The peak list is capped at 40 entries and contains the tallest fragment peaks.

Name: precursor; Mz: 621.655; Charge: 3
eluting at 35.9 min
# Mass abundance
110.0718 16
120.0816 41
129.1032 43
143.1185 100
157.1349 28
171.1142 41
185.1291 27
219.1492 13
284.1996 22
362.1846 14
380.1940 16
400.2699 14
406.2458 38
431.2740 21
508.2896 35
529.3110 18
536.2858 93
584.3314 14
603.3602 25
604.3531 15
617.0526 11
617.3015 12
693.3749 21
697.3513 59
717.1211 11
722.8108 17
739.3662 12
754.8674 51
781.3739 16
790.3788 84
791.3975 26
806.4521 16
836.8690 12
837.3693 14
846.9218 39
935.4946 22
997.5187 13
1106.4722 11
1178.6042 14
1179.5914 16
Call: GILADSGAGWELFDRQK
Confidence: firm
Competing matches: none in contention
Modified residues: none | Chemical formula: C83H127N23O26 | Monoisotopic mass: 1861.9323 Da | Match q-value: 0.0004 | Observed mass: 1861.943 Da | Stretches of unproven order: G1-I2, S6-A8, G9-W10, F13-D14, R15-K17
Marked peaks: y3 (431.2740), y5 (693.3749), y6 (806.4521), y7 (935.4946), y9 (1178.6042), y12(2+) (697.3513), y13(2+) (754.8674), y14(2+) (790.3788), y15(2+) (846.9218), b2 (171.1142), b3 (284.1996), y1-18 (129.1032), y14-18(2+) (781.3739), a2 (143.1185), LA-28 internal (157.1349), LA internal (185.1291), imm. F (120.0816)

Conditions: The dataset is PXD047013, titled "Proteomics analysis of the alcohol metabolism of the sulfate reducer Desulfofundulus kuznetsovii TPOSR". This sample is of Desulfofundulus sp. TPOSR origin. Conditions of this sample: strain: TPOSR (DSM 110707); genome: GCF_011393055.1; material: cells; treatment: lactate (20 mM) as electron donor; time: mid-exponential phase. Peptides were produced with trypsin as the protease. Fragmentation by HCD; spectra measured on Orbitrap Exploris 480.